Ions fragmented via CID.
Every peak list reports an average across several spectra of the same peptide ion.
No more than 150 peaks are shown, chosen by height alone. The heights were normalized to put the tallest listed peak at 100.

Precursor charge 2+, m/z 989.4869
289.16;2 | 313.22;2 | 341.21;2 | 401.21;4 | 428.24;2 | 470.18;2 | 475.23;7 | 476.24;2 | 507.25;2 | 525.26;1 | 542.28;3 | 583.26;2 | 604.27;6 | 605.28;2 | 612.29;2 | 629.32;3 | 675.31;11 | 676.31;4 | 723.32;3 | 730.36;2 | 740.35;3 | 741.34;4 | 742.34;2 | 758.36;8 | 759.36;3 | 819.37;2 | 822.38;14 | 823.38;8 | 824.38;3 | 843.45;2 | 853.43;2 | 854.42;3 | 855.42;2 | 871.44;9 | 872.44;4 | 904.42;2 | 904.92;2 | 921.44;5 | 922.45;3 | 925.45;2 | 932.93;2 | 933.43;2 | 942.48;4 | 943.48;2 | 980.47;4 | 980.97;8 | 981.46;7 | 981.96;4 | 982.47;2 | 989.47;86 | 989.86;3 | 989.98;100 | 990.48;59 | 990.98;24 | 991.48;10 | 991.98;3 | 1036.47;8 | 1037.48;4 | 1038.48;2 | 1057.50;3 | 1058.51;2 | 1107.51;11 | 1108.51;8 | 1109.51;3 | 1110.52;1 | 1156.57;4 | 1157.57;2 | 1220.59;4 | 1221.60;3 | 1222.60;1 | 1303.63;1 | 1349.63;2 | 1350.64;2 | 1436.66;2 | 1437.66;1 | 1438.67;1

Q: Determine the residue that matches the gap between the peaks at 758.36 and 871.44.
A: The match is leucine or isoleucine (L/I): gap 113.08, residue mass 113.08.

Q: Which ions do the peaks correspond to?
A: y2 (289.16) | a4 (313.22) | b4 (341.21) | b5 (428.24) | y3 (475.23) | y3 isotope (476.24) | b6-NH3 (525.26) | b6 (542.28) | y4 (604.27) | y4 isotope (605.28) | b7-NH3 (612.29) | b7 (629.32) | y5 (675.31) | y5 isotope (676.31) | a8 (730.36) | b8-H2O (740.35) | b8-NH3 (741.34) | b8-NH3 isotope (742.34) | b8 (758.36) | b8 isotope (759.36) | y14²⁺ (819.37) | y6 (822.38) | y6 isotope (823.38) | y6 2nd isotope (824.38) | a9 (843.45) | b9-H2O (853.43) | b9-NH3 (854.42) | b9-NH3 isotope (855.42) | b9 (871.44) | b9 isotope (872.44) | y16²⁺ (904.42) | y16²⁺ isotope (904.92) | y7 (921.44) | y7 isotope (922.45) | b10-NH3 (925.45) | y17²⁺ (932.93) | y17²⁺ isotope (933.43) | b10 (942.48) | b10 isotope (943.48) | p-H2O²⁺ (980.47) | p-NH3²⁺ (980.97) | p-NH3²⁺ isotope (981.46) | p-NH3²⁺ 2nd isotope (981.96) | p-NH3²⁺ 3rd isotope (982.47) | p²⁺ (989.47) | p²⁺ isotope (989.98) | p²⁺ 2nd isotope (990.48) | p²⁺ 3rd isotope (990.98) | y8 (1036.47) | y8 isotope (1037.48) | y8 2nd isotope (1038.48) | b11 (1057.50) | b11 isotope (1058.51) | y9 (1107.51) | y9 isotope (1108.51) | y9 2nd isotope (1109.51) | y9 3rd isotope (1110.52) | b12 (1156.57) | b12 isotope (1157.57) | y10 (1220.59) | y10 isotope (1221.60) | y10 2nd isotope (1222.60) | b13 (1303.63) | y11 (1349.63) | y11 isotope (1350.64) | y12 (1436.66) | y12 isotope (1437.66) | y12 2nd isotope (1438.67)

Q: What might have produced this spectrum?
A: LGGLSNSEIADVFAEWNR
Reliability: 99%

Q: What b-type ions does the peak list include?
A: b4, b5, b6, b7, b8, b9, b10, b11, b12 and b13.

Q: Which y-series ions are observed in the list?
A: y2, y3, y4, y5, y6, y7, y8, y9, y10, y11, y12, y14, y16 and y17.

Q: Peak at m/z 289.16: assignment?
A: The annotation at m/z 289.16 is y2, which stands for the last 2 residues (NR), charge 1+.